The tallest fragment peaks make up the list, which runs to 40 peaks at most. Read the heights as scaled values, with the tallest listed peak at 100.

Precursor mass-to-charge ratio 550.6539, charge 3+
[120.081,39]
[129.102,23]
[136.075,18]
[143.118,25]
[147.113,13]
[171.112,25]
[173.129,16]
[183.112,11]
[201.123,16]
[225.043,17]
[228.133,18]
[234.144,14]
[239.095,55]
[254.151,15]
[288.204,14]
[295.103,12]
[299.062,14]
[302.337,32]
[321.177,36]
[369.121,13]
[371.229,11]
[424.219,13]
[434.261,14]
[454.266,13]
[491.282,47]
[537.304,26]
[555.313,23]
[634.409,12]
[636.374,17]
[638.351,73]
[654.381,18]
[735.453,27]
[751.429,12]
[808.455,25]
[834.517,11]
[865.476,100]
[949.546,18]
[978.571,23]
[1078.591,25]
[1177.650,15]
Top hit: LSAVTTVIGGIFGLSSK
Est. probability: 0.99
PTMs: none
Formula: C75H128N18O23
Theoretical neutral mass: 1648.9400 Da
Precursor mass error: -0.1 ppm
Intensity explained: 62%
Bond coverage: 11 of 16
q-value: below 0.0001
Protein's organism: Giardia duodenalis
Order not fixed by the main ion series: L1-S2, A3-V4, T5-I8
Annotated peaks:
[120.081,39] immonium F
[129.102,23] y1-H2O
[136.075,18] unassigned
[143.118,25] AV-CO internal
[147.113,13] y1
[171.112,25] AV internal
[173.129,16] a2
[183.112,11] b2-H2O
[201.123,16] b2
[225.043,17] unassigned
[228.133,18] IGG internal
[234.144,14] y2
[239.095,55] unassigned
[254.151,15] b3-H2O
[288.204,14] unassigned
[295.103,12] unassigned
[299.062,14] unassigned
[302.337,32] unassigned
[321.177,36] y3
[369.121,13] unassigned
[371.229,11] b4
[424.219,13] unassigned
[434.261,14] y4
[454.266,13] b5-H2O
[491.282,47] y5
[537.304,26] unassigned
[555.313,23] b6-H2O
[634.409,12] unassigned
[636.374,17] unassigned
[638.351,73] y6
[654.381,18] b7-H2O
[735.453,27] unassigned
[751.429,12] y7
[808.455,25] y8
[834.517,11] unassigned
[865.476,100] y9
[949.546,18] unassigned
[978.571,23] unassigned
[1078.591,25] unassigned
[1177.650,15] unassigned

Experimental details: Organism of origin: Giardia duodenalis assemblage B. Conditions of this sample: strain: WBC6; material: trophozoites; genotype: wild type (untransfected); medium: modified TYI-S-33. The digestion used trypsin. MS2 spectra: HCD, acquired on Q Exactive HF.